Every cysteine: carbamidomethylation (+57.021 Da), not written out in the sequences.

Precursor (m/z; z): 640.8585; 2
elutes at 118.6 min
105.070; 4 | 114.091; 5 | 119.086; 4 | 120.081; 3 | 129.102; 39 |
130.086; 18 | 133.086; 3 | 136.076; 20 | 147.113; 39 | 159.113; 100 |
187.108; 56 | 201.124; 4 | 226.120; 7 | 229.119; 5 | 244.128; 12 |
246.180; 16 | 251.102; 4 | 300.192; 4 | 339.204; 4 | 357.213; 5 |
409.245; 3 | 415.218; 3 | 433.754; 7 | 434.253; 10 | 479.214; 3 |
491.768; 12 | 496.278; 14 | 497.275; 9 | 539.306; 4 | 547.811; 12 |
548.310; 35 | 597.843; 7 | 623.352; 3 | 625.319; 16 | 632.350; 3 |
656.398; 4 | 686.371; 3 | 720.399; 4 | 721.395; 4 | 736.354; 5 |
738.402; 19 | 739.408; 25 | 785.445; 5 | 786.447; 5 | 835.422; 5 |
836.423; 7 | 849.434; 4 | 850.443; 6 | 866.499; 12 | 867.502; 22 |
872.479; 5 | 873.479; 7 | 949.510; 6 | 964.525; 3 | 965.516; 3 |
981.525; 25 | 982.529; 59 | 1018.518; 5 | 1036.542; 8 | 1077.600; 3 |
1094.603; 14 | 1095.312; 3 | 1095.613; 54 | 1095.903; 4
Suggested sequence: SVIDKIESYVK
Confidence: 99%
Alternative assignments: nothing close
Formula: C58H97N13O19
Bond coverage: 9 of 10
Protein's organism: Saccharomyces cerevisiae
Explained peaks:
105.070; 4 "?" | 114.091; 5 "?" | 119.086; 4 "?" | 120.081; 3 "?" | 129.102; 39 "y1-18" |
130.086; 18 "y1-17" | 133.086; 3 "?" | 136.076; 20 "imm Y" | 147.113; 39 "y1" | 159.113; 100 "a2" |
187.108; 56 "b2" | 201.124; 4 "internal ID-28" | 226.120; 7 "?" | 229.119; 5 "internal ID" | 244.128; 12 "internal DK" |
246.180; 16 "y2" | 251.102; 4 "internal SY" | 300.192; 4 "b3" | 339.204; 4 "?" | 357.213; 5 "internal IDK" |
409.245; 3 "y3" | 415.218; 3 "b4" | 433.754; 7 "y7^2+" | 434.253; 10 "?" | 479.214; 3 "internal ESYV" |
491.768; 12 "?" | 496.278; 14 "y4" | 497.275; 9 "?" | 539.306; 4 "?" | 547.811; 12 "y9^2+" |
548.310; 35 "?" | 597.843; 7 "?" | 623.352; 3 "?" | 625.319; 16 "y5" | 632.350; 3 "p-17^2+" |
656.398; 4 "b6" | 686.371; 3 "?" | 720.399; 4 "y6-18" | 721.395; 4 "?" | 736.354; 5 "?" |
738.402; 19 "y6" | 739.408; 25 "?" | 785.445; 5 "b7" | 786.447; 5 "?" | 835.422; 5 "?" |
836.423; 7 "?" | 849.434; 4 "?" | 850.443; 6 "?" | 866.499; 12 "y7" | 867.502; 22 "?" |
872.479; 5 "b8" | 873.479; 7 "?" | 949.510; 6 "?" | 964.525; 3 "?" | 965.516; 3 "?" |
981.525; 25 "y8" | 982.529; 59 "?" | 1018.518; 5 "b9-17" | 1036.542; 8 "?" | 1077.600; 3 "?" |
1094.603; 14 "y9" | 1095.312; 3 "?" | 1095.613; 54 "?" | 1095.903; 4 "?"

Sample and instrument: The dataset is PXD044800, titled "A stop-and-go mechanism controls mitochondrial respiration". The sample material stems from Saccharomyces cerevisiae. Proteins were proteolysed with trypsin. Acquisition instrument: Orbitrap Exploris 480.